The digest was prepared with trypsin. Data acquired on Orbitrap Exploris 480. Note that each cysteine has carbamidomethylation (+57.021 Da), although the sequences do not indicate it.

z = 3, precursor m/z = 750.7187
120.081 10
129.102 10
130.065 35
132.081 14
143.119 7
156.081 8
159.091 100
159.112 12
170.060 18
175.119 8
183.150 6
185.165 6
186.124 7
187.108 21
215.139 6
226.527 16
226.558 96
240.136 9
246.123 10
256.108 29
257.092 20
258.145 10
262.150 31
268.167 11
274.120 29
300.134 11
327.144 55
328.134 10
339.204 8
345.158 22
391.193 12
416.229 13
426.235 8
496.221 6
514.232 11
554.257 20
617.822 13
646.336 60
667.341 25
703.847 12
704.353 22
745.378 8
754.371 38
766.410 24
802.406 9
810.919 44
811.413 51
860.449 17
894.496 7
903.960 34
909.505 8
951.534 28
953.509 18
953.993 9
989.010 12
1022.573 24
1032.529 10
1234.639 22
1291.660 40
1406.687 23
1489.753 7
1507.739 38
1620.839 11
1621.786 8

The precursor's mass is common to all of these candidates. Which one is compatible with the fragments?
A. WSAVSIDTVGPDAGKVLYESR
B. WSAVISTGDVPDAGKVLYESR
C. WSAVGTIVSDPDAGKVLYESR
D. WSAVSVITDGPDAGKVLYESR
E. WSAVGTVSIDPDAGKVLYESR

(D)

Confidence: 0.99
Ion assignments: 159.091 is immonium W | 159.112 is int(VS-CO) | 175.119 is y1+ | 186.124 is int(GK) | 187.108 is int(VS) | 215.139 is int(IT) | 240.136 is int(SAV-H2O) | 246.123 is a2+ | 256.108 is b2-H2O+ | 258.145 is int(SAV) | 262.150 is y2+ | 274.120 is b2+ | 327.144 is b3-H2O+ | 345.158 is b3+ | 391.193 is y3+ | 554.257 is y4+ | 617.822 is y11++ | 646.336 is y12++ | 667.341 is y5+ | 703.847 is y13++ | 745.378 is y14-H2O++ | 754.371 is y14++ | 766.410 is y6+ | 802.406 is y15-NH3++ | 810.919 is y15++ | 860.449 is y16++ | 894.496 is y7+ | 903.960 is y17++ | 951.534 is y8+ | 953.509 is y18++ | 989.010 is y19++ | 1022.573 is y9+ | 1032.529 is y20++ | 1234.639 is y11+ | 1291.660 is y12+ | 1406.687 is y13+ | 1507.739 is y14+ | 1620.839 is y15+